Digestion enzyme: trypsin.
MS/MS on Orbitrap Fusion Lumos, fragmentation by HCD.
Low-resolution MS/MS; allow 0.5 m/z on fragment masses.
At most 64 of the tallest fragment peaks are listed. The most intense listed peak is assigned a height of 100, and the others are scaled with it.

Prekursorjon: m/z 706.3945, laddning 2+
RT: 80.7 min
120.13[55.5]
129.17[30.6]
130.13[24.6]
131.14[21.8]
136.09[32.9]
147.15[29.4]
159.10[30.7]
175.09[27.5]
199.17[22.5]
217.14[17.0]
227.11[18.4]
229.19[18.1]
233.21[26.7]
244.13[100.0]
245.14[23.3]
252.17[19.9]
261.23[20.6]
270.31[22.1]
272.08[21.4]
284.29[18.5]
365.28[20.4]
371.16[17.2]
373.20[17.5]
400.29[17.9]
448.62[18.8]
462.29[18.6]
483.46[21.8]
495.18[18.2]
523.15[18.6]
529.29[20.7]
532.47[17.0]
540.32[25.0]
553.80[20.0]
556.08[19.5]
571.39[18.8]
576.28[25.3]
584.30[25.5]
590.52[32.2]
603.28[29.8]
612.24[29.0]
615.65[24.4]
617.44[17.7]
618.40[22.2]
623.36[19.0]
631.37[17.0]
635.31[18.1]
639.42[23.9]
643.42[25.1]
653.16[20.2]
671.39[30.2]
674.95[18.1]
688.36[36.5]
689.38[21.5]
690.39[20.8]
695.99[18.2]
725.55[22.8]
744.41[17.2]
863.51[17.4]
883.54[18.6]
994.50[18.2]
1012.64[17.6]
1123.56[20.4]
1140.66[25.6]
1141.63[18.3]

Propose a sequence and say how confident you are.
[Carbamidomethyl]-TLQEIFSYLLK
Probability: 90%

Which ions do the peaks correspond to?
244.13 = a2, 120.13 = Imm-F, 136.09 = Imm-Y, 159.10 = b1, 129.17 = y1-H2O, 147.15 = y1, 1140.66 = y9, 272.08 = b2, 529.29 = b4, 623.36 = y5, 883.54 = y7, 1141.63 = y9 isotope, 400.29 = b3, 1012.64 = y8, 373.20 = y3